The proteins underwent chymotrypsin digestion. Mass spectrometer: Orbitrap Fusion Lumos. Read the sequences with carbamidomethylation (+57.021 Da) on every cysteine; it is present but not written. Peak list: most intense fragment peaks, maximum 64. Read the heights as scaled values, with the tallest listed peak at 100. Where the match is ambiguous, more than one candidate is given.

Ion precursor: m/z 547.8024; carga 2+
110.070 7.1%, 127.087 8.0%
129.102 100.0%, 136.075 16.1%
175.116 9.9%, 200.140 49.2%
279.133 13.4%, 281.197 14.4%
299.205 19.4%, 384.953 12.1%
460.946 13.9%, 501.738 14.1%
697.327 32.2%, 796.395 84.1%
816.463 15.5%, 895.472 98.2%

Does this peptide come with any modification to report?
No, none.

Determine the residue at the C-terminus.
Tyrosine, written Y.

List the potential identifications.
AKVVFRDPY [0.99]

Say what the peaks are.
y7 = 895.47 | y6 = 796.40 | b2 = 200.14 | y5 = 697.33 | b3 = 299.21 | imm Y = 136.08 | b7 = 816.46 | b3-H2O = 281.20 | y2 = 279.13

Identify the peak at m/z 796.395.
For m/z 796.395, the assignment is y6: the last 6 residues (VFRDPY), charge 1+.

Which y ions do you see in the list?
y2, y5, y6 and y7.

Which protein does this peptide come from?
Large ribosomal subunit protein uL2 (RPL8, P62917), residues 59 to 67.